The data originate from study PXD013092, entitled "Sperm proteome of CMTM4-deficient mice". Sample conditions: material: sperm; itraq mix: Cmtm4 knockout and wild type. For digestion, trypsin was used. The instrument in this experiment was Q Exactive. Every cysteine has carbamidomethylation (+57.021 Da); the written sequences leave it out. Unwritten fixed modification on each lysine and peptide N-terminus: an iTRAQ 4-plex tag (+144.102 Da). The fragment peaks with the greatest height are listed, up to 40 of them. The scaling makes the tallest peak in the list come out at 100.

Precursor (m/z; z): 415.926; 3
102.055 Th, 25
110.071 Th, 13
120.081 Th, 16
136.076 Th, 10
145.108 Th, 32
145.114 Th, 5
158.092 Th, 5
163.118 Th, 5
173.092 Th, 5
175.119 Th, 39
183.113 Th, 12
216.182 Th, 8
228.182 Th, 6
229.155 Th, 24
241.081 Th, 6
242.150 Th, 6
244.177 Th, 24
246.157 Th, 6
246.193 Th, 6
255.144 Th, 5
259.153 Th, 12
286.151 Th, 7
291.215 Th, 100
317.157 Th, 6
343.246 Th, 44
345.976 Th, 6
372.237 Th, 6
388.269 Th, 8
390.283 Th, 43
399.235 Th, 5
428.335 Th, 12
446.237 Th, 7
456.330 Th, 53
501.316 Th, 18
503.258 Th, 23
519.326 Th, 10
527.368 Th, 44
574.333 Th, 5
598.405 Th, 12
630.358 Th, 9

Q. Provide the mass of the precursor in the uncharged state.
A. A neutral mass of 1244.756 Da follows from (m/z − 1.00728) × 3.

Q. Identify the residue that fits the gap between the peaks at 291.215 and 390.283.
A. It works out to 99.068, which fits valine (V) (residue mass 99.068).

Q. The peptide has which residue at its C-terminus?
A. K = lysine.

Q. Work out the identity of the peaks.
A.
mz,ion
291.215,y1
456.330,b3
343.246,b2
527.368,b4
390.283,y2
145.108,intact tag
102.055,immonium E
244.177,b1
501.316,y3-H2O
598.405,b5
428.335,a3
519.326,y3
630.358,y4-H2O
216.182,a1

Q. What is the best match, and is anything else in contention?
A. VVLAAEEVK
Assignment confidence: secure
Close rivals: none close

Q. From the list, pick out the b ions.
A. b1, b2, b3, b4 and b5.

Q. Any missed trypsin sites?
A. Missed cleavages: none.

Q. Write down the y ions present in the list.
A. y1, y2 and y3.